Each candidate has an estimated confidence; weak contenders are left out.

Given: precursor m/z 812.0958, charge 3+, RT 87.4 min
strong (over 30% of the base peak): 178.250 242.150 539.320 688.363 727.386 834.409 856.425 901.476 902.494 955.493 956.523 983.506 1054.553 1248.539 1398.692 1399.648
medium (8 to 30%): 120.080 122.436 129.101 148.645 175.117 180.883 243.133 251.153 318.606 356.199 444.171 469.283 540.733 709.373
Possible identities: {"LAGAGVGQIGIVDNDVVETSNLHR": "strong"}
Mods: none
Error: +1.8 ppm
Explained intensity: 44%
Cleavages seen: 8 of 23
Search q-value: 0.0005
Peptide ends: one end was not made by the enzyme
Peak annotations: 175.12 y1 +R; 727.39 y6; 856.43 y7 +E; 955.49 y8 +V; 1054.55 y9 +V; 834.41 y15++; 983.51 y18++ +GQI; 242.15 b3 +LAG; 469.28 b6 +AGV; 709.37 y6-H2O; 444.17 internal VDND

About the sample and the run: Protein digestion was performed with trypsin. Fragmentation was carried out by HCD.